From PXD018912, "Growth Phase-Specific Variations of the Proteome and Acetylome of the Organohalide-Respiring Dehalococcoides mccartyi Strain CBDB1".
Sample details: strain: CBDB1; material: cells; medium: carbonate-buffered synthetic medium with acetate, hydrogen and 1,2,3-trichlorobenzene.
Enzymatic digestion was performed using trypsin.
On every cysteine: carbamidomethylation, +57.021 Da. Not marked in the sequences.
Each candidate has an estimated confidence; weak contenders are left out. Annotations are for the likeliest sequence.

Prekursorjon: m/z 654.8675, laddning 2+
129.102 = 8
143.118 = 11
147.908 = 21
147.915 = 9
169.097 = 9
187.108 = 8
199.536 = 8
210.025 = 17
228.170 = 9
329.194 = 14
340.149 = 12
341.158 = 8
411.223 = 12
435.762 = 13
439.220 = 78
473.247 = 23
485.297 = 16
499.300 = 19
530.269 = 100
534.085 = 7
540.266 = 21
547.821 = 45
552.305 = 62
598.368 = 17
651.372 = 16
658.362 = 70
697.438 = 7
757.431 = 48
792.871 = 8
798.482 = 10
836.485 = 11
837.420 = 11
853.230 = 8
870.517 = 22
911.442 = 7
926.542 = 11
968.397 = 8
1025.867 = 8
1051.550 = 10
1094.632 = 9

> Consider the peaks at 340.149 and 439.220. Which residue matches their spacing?
Gap: 99.071 | Match: valine (V) | Residue mass: 99.068

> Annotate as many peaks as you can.
| m/z | ion |
|---|---|
| 228.170 | VK internal |
| 340.149 | b(3) |
| 411.223 | a(4) |
| 435.762 | y(9)^2 |
| 439.220 | b(4) |
| 473.247 | y(5) |
| 485.297 | y(10)^2 |
| 530.269 | y(6) |
| 552.305 | b(5) |
| 651.372 | b(6) |
| 658.362 | y(7) |
| 757.431 | y(8) |
| 836.485 | b(8) |
| 870.517 | y(9) |

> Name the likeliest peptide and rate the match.
#1 (pyro)-QVEVLVKGPGSGR | 99%
Likely co-fragmented peptide: DVPAGATVVGIPGR [z=2] - y(3) 329.194, y(5) 499.300, y(6) 598.368, y(7) 697.438, y(8) 798.482, y(10) 926.542, y(12) 1094.632